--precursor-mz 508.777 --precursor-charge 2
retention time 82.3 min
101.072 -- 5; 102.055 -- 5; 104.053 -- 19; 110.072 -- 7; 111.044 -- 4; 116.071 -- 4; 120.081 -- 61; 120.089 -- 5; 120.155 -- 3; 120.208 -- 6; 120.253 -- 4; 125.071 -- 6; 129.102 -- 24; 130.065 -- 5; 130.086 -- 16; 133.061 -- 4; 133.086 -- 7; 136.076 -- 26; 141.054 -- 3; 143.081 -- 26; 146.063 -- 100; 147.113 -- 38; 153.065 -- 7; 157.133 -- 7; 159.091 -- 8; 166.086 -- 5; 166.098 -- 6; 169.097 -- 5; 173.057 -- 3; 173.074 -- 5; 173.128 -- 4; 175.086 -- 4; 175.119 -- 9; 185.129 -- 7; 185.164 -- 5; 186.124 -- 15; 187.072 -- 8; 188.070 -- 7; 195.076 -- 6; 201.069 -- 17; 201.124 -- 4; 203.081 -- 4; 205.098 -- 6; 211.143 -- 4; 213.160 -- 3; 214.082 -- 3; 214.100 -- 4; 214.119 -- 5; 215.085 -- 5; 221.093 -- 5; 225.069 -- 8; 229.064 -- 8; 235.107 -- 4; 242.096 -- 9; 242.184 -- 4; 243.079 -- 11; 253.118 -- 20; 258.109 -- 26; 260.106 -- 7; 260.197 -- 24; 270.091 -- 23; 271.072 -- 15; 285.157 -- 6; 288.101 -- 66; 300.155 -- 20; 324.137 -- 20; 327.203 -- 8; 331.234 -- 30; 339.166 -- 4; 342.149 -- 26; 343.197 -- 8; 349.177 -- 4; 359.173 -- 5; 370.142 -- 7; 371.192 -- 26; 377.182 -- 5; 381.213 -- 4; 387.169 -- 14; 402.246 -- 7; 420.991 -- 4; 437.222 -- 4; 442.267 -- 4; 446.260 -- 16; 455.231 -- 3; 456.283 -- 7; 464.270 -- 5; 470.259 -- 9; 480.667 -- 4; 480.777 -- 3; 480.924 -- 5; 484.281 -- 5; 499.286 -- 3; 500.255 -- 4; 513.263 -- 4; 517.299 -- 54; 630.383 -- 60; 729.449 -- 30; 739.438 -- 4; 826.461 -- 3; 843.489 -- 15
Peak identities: 147.113 -> y1 | 260.197 -> y2 | 331.234 -> y3 | 446.260 -> y4 | 517.299 -> y5 | 630.383 -> y6 | 729.449 -> y7 | 843.489 -> y8 | 288.101 -> b2 | 387.169 -> b3 | 500.255 -> b4 | 129.102 -> y1-H2O | 130.086 -> y1-NH3 | 242.184 -> y2-H2O | 499.286 -> y5-H2O | 826.461 -> y8-NH3 | 270.091 -> b2-H2O | 271.072 -> b2-NH3 | 370.142 -> b3-NH3 | 146.063 -> a1 | 260.106 -> a2 | 359.173 -> a3 | 157.133 -> int(LA-CO) | 185.129 -> int(LA) | 185.164 -> int(VL-CO) | 186.124 -> int(NV-CO) | 187.072 -> int(AD) | 213.160 -> int(VL) | 214.119 -> int(NV) | 258.109 -> int(ADA) | 300.155 -> int(LAD) | 327.203 -> int(NVL) | 371.192 -> int(LADA) | 104.053 -> Imm-M
Proposed sequence: (ac)-MNVLADALK (fair)
Neutral mass: 1015.539 Da

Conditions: The sample originates from Drosophila melanogaster. The digest was prepared with trypsin. Spectra were acquired by HCD fragmentation; the instrument was Q Exactive.